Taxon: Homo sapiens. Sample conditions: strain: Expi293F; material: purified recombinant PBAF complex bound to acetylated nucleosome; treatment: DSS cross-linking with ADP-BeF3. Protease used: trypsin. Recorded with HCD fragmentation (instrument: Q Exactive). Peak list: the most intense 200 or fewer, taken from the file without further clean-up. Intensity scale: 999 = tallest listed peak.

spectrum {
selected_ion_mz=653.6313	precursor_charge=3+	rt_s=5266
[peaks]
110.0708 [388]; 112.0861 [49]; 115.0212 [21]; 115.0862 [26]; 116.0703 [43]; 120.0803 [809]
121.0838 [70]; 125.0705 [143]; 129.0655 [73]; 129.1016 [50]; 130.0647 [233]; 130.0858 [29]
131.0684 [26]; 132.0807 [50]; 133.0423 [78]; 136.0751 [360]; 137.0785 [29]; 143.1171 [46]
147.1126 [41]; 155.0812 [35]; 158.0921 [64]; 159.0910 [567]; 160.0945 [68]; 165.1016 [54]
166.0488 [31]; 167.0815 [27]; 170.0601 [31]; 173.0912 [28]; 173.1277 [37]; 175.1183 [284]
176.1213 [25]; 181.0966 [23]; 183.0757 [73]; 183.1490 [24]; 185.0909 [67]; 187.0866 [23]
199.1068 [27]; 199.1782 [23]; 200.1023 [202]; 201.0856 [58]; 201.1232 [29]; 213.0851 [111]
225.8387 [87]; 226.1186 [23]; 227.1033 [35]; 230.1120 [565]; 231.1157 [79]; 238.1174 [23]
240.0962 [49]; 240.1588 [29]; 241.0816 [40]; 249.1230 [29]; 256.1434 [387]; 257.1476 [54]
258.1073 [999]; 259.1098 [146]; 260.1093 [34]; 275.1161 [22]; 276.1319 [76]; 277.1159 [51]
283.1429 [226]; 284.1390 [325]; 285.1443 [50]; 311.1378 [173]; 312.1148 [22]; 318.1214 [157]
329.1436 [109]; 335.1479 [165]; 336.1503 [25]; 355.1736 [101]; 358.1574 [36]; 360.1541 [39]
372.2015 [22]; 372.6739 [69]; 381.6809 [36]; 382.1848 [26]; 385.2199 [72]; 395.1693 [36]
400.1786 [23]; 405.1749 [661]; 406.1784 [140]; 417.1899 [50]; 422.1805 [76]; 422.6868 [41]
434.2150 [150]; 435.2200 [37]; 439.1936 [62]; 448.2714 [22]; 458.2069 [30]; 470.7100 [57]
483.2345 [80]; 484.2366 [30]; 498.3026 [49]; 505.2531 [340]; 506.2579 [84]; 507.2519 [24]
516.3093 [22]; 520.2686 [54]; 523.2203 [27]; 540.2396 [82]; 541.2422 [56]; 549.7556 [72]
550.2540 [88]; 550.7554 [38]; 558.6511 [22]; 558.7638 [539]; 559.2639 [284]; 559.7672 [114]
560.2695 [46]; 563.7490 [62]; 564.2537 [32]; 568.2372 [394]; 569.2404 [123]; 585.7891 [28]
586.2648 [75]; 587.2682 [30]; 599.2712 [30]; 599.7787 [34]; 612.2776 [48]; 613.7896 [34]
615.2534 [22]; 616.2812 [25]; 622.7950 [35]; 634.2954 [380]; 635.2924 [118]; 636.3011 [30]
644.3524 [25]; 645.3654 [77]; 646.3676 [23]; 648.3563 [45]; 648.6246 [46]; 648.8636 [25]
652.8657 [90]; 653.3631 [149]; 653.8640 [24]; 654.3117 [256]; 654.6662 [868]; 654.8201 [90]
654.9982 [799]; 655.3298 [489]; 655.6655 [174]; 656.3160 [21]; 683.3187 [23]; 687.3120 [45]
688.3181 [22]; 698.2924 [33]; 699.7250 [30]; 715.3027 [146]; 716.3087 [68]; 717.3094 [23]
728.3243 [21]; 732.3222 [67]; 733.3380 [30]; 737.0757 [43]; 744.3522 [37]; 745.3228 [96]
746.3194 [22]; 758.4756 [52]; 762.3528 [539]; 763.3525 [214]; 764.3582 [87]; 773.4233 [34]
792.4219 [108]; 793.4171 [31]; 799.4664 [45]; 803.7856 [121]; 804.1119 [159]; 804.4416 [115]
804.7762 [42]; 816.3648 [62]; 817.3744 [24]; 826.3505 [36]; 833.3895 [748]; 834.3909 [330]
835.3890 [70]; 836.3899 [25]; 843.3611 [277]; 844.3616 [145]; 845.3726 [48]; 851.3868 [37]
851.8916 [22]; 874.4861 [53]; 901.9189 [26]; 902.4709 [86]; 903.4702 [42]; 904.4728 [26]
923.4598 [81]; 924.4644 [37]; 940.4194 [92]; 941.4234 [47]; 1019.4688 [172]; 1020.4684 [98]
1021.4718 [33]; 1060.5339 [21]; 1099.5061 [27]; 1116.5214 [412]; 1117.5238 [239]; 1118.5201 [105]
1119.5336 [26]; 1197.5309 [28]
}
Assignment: (+57.02)-AEFYFQPWAQEAVC(+57.02)R - 80%; alternatively AE(+57.02)FYFQPWAQEAVC(+57.02)R - 10%
Localization is not certain.
Taxon: Homo sapiens
Fragment ions (best match): imm. R-17 (112.0861) | imm. F (120.0803) | imm. F iso1 (121.0838) | b1 (129.0655) | imm. C(cam) (133.0423) | imm. Y (136.0751) | imm. Y iso1 (137.0785) | y1-17 (158.0921) | imm. W (159.0910) | imm. W iso1 (160.0945) | internal-EA-28 (173.0912) | y1 (175.1183) | y1 iso1 (176.1213) | internal-EA-18 (183.0757) | internal-AQ (200.1023) | internal-EA (201.0856) | internal-QP (226.1186) | a2 (230.1120) | a2 iso1 (231.1157) | b2-18 (240.0962) | internal-EF-28 (249.1230) | internal-PW-28 (256.1434) | internal-PW-28 iso1 (257.1476) | b2 (258.1073) | b2 iso1 (259.1098) | internal-FQ (276.1319) | internal-EF (277.1159) | internal-FY-28 (283.1429) | internal-PW (284.1390) | internal-PW iso1 (285.1443) | internal-FY (311.1378) | y2-17 (318.1214) | internal-AQE (329.1436) | y2 (335.1479) | y2 iso1 (336.1503) | internal-PWA (355.1736) | y6-18(2+) (372.6739) | y6(2+) (381.6809) | y6(2+) iso1 (382.1848) | internal-AQEA (400.1786) | b3 (405.1749) | b3 iso1 (406.1784) | y3-17 (417.1899) | y3 (434.2150) | y3 iso1 (435.2200) | internal-YFQ (439.1936) | internal-FYF (458.2069) | internal-QPWA (483.2345) | internal-QPWA iso1 (484.2366) | y4 (505.2531) | y4 iso1 (506.2579) | a4 (540.2396) | a4 iso1 (541.2422) | y9-18(2+) (549.7556) | y9-17(2+) (550.2540) | y9-17(2+) iso1 (550.7554) | y9(2+) (558.7638) | internal-FQPW (559.2639) | internal-FQPW iso1 (560.2695) | b4 (568.2372) | b4 iso1 (569.2404) | internal-FYFQ (586.2648) | internal-FYFQ iso1 (587.2682) | internal-PWAQE (612.2776) | y10-18(2+) (613.7896) | y5-18 (616.2812) | y10(2+) (622.7950) | y5 (634.2954) | a5 (687.3120) | a5 iso1 (688.3181) | b5 (715.3027) | b5 iso1 (716.3087) | b5 iso2 (717.3094) | y6-17 (745.3228) | y6-17 iso1 (746.3194) | y6 (762.3528) | y6 iso1 (763.3525) | y6 iso2 (764.3582) | y7-17 (816.3648) | y7-17 iso1 (817.3744) | y7 (833.3895) | y7 iso1 (834.3909) | y7 iso2 (835.3890) | y7 iso3 (836.3899) | b6 (843.3611) | b6 iso1 (844.3616) | b6 iso2 (845.3726) | y13(2+) (851.3868) | y13(2+) iso1 (851.8916) | b7 (940.4194) | b7 iso1 (941.4234) | y8 (1019.4688) | y8 iso1 (1020.4684) | y8 iso2 (1021.4718) | y9 (1116.5214) | y9 iso1 (1117.5238) | y9 iso2 (1118.5201) | b9 (1197.5309)